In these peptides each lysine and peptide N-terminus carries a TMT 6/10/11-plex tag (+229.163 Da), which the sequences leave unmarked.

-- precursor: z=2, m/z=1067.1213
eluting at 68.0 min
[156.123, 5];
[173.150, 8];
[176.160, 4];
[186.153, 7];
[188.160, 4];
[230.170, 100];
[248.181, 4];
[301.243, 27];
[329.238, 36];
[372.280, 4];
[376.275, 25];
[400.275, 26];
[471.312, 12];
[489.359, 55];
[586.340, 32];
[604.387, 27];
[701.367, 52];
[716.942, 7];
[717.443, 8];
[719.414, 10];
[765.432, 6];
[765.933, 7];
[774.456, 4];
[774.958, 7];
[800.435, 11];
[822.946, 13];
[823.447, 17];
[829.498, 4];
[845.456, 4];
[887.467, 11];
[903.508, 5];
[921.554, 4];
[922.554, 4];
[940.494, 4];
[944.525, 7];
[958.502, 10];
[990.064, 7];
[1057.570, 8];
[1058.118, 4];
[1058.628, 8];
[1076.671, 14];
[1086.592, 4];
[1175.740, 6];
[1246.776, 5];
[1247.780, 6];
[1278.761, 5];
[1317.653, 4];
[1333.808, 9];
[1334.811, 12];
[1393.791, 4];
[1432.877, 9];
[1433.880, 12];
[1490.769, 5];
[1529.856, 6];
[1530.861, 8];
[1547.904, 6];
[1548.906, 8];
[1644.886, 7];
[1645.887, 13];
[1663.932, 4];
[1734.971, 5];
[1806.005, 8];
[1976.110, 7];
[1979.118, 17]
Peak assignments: 230.170 (cleaved tag) | 489.359 (y2) | 701.367 (b5) | 329.238 (b1) | 586.340 (b4) | 301.243 (a1) | 604.387 (y3) | 400.275 (b2) | 376.275 (y1) | 823.447 (b12++ M+1) | 1076.671 (y5) | 822.946 (b12++) | 1645.887 (b12 M+1) | 1433.880 (y9 M+1) | 471.312 (b3) | 1334.811 (y8 M+1) | 800.435 (b6) | 887.467 (b7) | 719.414 (y4) | 958.502 (b8) | 1333.808 (y8) | 1432.877 (y9) | 717.443 (y9++ M+1) | 1057.570 (b9) | 1058.628 (parent-H2O++ M+1) | 1548.906 (y10 M+1) | 1530.861 (b11 M+1) | 716.942 (y9++) | 765.933 (b11++ M+1) | 774.958 (y10++ M+1) | 1644.886 (b12) | 1529.856 (b11) | 765.432 (b11++) | 1247.780 (y7 M+1) | 1547.904 (y10) | 1175.740 (y6) | 1246.776 (y7) | 940.494 (b8-H2O) | 774.456 (y10++) | 372.280 (a2) | 1058.118 (parent-H2O++)
ID: VAADDVSAVKDDLK
Match confidence: 0.99
Modifications: only the fixed ones
Chemical formula: C85[13C]12H164N19[15N]3O30
Theoretical neutral mass: 2132.2297 Da
Mass error: -0.8 ppm
Share of listed intensity explained: 84%
Neutral mass: 2132.228 Da
Residues whose order the peaks leave open: none

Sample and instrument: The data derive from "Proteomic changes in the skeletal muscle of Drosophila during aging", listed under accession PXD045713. In terms of species, the sample is from Drosophila melanogaster. The study asks how the skeletal muscle proteome of Drosophila changes with age, as part of work on the ubiquitin-conjugating enzyme UBE2D/eff in proteostasis. Thoraces from young (1-week) and old (8-week) male w1118 flies (5 biological replicates each) were TMT-labelled, pooled and fractionated, so every run holds all samples. Recorded for this sample: run type: fraction series; strain: w1118; material: thorax (skeletal muscle), male; mixed conditions: age 1 week and 8 weeks; fraction: 11. The proteins were cleaved with trypsin. Instrument: Orbitrap Fusion (fragmentation by HCD).